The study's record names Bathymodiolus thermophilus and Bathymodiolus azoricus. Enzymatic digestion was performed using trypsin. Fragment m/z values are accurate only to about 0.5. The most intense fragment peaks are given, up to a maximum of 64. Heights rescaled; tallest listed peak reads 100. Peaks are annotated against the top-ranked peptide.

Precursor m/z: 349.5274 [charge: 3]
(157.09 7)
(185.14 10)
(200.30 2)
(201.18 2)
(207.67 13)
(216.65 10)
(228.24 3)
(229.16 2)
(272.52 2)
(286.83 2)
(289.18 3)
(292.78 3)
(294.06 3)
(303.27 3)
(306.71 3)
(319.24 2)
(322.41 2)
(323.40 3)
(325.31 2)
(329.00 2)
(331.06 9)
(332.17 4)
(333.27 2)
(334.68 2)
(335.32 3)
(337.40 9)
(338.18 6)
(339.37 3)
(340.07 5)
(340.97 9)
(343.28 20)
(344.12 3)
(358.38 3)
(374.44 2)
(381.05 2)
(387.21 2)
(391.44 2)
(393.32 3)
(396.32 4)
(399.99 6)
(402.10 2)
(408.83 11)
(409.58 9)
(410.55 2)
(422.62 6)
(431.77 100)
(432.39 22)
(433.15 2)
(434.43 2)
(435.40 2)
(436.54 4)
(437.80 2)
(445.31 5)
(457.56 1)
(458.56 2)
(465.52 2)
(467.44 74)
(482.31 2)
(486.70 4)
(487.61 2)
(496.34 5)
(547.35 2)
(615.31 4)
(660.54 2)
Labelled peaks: 303.27 y2 +KR | 432.39 y3 +E | 216.65 y3 2+ | 331.06 y5 2+ +LD | 396.32 y6 2+ +M | 431.77 y7 2+ +A | 467.44 y8 2+ +A | 185.14 b2 +IA | 615.31 b6 | 228.24 a3
Putative IDs:
  IAAMLDEKR	99%
Chemical formula: C44H79N13O14S
Calculated mass: 1045.5590 Da
Precursor mass error: +1.3 ppm
Explained intensity: 54%
Backbone bonds with an ion: 6 of 8
Order not fixed by the main ion series: L5-D6, K8-R9